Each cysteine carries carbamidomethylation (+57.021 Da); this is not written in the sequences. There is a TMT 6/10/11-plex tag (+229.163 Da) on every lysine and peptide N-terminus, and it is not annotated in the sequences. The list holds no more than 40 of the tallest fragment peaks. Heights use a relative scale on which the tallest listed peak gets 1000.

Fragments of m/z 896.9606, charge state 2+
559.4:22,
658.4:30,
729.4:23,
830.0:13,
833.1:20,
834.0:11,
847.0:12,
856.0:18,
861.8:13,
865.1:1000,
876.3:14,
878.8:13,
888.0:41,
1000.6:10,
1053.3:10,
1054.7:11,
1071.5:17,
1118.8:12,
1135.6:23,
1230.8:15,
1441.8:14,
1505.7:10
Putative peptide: SELVAM[+15.9949]LEEEELR (0.90)
Modifications: oxidation on M6
Molecular formula: C73[13C]4H130N17[15N]O28S
Precursor mass error: -3.4 ppm
Share of listed intensity explained: 11%
Cleavages seen: 4 of 12
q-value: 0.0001
Organism: Rattus norvegicus
Stretches of unproven order: S1-L3, M6-E11, L12-R13
Ions assigned:
559.4:22 "b3",
658.4:30 "b4",
729.4:23 "b5",
830.0:13 "?",
833.1:20 "?",
834.0:11 "?",
847.0:12 "?",
856.0:18 "?",
861.8:13 "?",
865.1:1000 "?",
876.3:14 "?",
878.8:13 "?",
888.0:41 "parent-H2O²⁺",
1000.6:10 "?",
1053.3:10 "?",
1054.7:11 "?",
1071.5:17 "?",
1118.8:12 "?",
1135.6:23 "y9",
1230.8:15 "?",
1441.8:14 "?",
1505.7:10 "b11"

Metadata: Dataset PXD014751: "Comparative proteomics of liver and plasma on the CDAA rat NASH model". This one is from Rattus norvegicus. Sample details: strain: Han Wistar (RjHan:WI); time: 12 weeks on diet; diet: CDAA and CSAA animals mixed in one TMT plex. Proteins were proteolysed with trypsin. The spectra come from Orbitrap Fusion Lumos, and fragmentation was by CID. Low-resolution MS/MS; allow 0.5 m/z on fragment masses.